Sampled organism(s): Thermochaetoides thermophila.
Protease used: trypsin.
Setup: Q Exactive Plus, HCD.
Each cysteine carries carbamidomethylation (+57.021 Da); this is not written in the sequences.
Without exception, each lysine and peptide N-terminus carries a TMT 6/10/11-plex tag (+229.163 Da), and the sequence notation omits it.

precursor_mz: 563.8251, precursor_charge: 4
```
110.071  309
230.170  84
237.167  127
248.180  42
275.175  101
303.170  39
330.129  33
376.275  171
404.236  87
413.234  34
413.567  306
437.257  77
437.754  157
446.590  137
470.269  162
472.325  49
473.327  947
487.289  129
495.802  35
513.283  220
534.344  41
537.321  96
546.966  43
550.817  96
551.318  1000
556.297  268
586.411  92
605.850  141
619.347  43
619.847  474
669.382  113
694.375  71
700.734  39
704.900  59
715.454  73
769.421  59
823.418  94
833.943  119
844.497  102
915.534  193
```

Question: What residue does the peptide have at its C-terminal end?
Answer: Lysine (K)

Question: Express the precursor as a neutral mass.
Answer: 2251.271 Da, found by subtracting 1.00728 from the m/z and multiplying the difference by 4.

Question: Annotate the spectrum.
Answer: 551.318 (b6^2), 473.327 (y2), 619.847 (b7^2), 110.071 (imm(H)), 413.567 (b7^3), 556.297 (b11^3), 513.283 (b10^3), 915.534 (y6), 376.275 (y1), 470.269 (b9^3), 437.754 (b4^2), 446.590 (b8^3), 487.289 (b5^2), 237.167 (y2^2), 833.943 (b11^2), 669.382 (b8^2), 844.497 (y5), 586.411 (y3), 230.170 (whole tag), 715.454 (y4), 769.421 (b10^2), 704.900 (b9^2), 330.129 (int AEE)

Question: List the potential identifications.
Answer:
* GDKDVQHVAEELPK (high, 99%)